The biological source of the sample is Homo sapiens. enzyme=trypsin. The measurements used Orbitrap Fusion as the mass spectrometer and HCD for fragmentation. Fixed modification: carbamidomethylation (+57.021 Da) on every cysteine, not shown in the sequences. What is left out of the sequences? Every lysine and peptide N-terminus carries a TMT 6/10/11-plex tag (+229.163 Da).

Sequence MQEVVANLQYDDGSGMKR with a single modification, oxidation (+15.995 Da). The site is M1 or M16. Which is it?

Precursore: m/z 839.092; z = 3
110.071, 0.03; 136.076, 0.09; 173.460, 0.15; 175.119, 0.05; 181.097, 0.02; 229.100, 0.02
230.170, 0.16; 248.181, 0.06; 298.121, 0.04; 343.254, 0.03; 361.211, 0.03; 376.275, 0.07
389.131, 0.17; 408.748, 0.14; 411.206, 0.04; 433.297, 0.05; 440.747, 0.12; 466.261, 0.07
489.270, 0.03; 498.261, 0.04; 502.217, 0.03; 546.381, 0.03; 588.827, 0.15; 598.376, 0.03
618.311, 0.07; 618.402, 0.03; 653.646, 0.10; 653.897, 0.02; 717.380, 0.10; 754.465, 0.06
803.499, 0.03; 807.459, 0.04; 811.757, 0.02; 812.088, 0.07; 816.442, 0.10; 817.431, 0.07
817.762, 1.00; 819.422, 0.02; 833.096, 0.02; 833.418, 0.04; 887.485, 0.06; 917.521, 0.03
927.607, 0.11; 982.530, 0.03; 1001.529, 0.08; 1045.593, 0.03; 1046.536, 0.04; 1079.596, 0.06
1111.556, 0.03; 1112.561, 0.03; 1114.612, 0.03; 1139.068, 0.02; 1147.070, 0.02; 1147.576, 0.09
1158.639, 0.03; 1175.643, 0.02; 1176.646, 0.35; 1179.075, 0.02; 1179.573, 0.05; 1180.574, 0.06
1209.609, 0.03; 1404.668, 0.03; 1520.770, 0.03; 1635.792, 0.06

MQEVVANLQYDDGSGM(ox)KR, with M16 as the site. Compatible with y6 2+ at 440.747, b4 at 717.380 and b5 at 816.442: M16. Not compatible: M1.

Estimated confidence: confident, 99%
Peak labels: 136.076: immonium Y | 175.119: y1 | 230.170: cleaved tag | 361.211: b1 | 408.748: y6-CH4SO 2+ | 440.747: y6 2+ | 466.261: y7-CH4SO 2+ | 489.270: b2 | 498.261: y7 2+ | 618.311: b3 | 717.380: b4 | 816.442: b5 | 817.762: precursor-CH4SO 3+ | 833.096: precursor-H2O 3+ | 833.418: precursor-NH3 3+ | 887.485: b6 | 1001.529: b7 | 1046.536: y8-CH4SO | 1114.612: b8 | 1209.609: y9-CH4SO | 1520.770: b11 | 1635.792: b12